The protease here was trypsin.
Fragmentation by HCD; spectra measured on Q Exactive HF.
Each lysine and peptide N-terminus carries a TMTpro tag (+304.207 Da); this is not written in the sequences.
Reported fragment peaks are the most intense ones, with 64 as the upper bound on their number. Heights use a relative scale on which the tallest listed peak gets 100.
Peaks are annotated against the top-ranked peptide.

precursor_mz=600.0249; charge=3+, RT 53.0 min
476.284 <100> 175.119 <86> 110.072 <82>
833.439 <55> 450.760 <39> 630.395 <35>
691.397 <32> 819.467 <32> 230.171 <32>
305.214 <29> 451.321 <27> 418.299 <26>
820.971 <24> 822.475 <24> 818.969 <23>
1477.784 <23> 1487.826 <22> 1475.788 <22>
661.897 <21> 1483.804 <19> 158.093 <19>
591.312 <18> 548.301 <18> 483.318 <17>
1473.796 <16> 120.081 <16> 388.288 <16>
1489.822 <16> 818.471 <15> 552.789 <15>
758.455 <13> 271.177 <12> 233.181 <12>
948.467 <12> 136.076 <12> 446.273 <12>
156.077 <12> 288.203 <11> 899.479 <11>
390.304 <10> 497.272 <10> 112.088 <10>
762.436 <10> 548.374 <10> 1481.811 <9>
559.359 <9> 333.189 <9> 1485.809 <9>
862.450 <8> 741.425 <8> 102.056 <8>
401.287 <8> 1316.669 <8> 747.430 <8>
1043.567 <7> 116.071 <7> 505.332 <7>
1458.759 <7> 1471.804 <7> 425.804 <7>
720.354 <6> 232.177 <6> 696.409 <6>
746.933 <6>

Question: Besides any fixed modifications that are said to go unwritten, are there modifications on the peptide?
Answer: Modifications to report: none.

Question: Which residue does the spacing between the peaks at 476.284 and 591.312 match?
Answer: A difference of 115.028 is observed; it matches aspartate (D), residue mass 115.027.

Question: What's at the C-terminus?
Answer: R, that is, arginine.

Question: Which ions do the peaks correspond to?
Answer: 175.119 (y1), 288.203 (y2), 476.284 (y4), 591.312 (y5), 720.354 (y6), 833.439 (y7), 948.467 (y8), 418.299 (b1), 425.804 (b2++), 483.318 (b3++), 661.897 (b6++), 158.093 (y1-NH3), 271.177 (y2-NH3), 696.409 (b7-H2O++), 746.933 (b8-H2O++), 747.430 (b8-NH3++), 390.304 (a1), 102.056 (immonium E), 112.088 (immonium R-NH3), 305.214 (tag ion)

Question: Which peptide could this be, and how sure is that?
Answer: LKDLEDSTLR [99%]

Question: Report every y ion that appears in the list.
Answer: y1, y2, y4, y5, y6, y7 and y8.